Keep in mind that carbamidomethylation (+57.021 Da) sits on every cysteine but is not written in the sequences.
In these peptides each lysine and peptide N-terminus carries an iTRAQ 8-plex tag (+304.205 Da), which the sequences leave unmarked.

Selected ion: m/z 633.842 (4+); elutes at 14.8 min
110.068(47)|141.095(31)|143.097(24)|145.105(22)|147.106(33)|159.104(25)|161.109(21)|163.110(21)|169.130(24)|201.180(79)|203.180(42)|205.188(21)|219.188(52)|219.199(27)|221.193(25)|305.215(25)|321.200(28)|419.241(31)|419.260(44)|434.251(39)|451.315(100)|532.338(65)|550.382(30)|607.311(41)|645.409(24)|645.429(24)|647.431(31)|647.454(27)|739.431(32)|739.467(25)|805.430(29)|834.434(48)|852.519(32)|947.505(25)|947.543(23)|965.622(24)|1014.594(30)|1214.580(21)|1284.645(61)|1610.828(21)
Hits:
  EATNNLHEAVSSAAGEPVK (90%)
Monoisotopic mass: 2531.3441 Da | Explained intensity: 31% | Observed mass: 2531.339 Da
Identified fragments: imm(H) = 110.068; b1 = 434.251; y1 = 451.315; y2 = 550.382; b8(2+) = 607.311; y3 = 647.431; b5 = 834.434; b6 = 947.505; b9 = 1284.645

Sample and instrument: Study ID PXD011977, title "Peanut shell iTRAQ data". Source organism: Arachis hypogaea. Recorded for this sample: run type: fraction series; material: shell; extract: high-pH reversed-phase peptide fraction; itraq channels: mixed treatment conditions. Digestion was done with trypsin. Data acquired on TripleTOF 5600.